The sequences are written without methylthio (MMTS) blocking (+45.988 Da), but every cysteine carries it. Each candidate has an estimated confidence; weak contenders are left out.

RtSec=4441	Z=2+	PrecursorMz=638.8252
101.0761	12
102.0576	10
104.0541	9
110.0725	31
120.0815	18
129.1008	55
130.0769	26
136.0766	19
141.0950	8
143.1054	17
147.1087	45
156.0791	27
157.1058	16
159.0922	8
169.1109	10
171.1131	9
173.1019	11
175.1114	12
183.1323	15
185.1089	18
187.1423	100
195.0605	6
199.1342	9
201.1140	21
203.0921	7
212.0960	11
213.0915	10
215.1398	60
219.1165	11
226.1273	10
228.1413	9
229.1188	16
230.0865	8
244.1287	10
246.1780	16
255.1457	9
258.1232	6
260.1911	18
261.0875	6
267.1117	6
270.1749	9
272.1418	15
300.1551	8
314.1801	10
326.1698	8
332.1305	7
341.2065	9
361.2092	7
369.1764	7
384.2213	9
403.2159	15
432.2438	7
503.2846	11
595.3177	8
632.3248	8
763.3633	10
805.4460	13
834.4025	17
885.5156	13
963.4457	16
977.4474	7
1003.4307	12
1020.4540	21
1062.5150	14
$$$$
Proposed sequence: TLVEAMEAADVK (confident)
Modified residues: none; Formula: C54H93N13O20S; Precursor mass error: -1.7 ppm; Explained intensity: 35%; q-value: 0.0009; From protein: Large ribosomal subunit protein eL14 domain-containing protein (KY290_038443, A0ABQ7TZ21); Species: Solanum tuberosum; Observed mass: 1275.636 Da
Peak annotations: a2 187.1423, b2 215.1398, y1-18 129.1008, y8 834.4025, y9 963.4457, y2 246.1780, y10 1062.5150, y5 503.2846, y7 763.3633, imm. M 104.0541, internal-VEA 300.1551, y6 632.3248, internal-EAM 332.1305, y4 432.2438, y3 361.2092

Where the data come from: Organism(s): Solanum tuberosum. Protease for the digest: trypsin. Note that the instrument was Q Exactive.